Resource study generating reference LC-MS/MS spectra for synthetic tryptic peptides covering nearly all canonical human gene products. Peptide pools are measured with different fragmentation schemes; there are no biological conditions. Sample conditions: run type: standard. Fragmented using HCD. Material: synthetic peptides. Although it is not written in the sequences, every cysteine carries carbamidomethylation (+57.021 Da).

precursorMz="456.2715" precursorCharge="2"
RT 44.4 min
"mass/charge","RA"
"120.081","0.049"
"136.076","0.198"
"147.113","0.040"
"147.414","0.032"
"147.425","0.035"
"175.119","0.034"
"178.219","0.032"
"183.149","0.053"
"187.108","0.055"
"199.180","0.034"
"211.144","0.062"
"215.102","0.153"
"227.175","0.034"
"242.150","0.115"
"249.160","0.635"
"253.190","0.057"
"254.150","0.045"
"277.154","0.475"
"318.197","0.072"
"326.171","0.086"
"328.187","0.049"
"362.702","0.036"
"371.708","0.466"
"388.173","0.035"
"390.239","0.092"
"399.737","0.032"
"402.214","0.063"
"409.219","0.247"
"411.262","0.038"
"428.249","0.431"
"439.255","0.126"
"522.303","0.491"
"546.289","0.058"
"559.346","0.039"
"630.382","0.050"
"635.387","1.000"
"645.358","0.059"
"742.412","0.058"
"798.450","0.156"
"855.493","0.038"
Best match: LYIIFSR
ID confidence: confident
Modified residues: none | Molecular formula: C45H70N10O10 | Monoisotopic mass: 910.5276 Da | Backbone bonds with an ion: 5 of 6
Assigned peaks: [(120.081, "imm F"), (136.076, "imm Y"), (175.119, "y1+"), (199.180, "II-CO internal"), (227.175, "II internal"), (249.160, "a2+"), (277.154, "b2+"), (318.197, "y5++"), (390.239, "b3+"), (409.219, "y3+"), (522.303, "y4+"), (635.387, "y5+"), (798.450, "y6+")]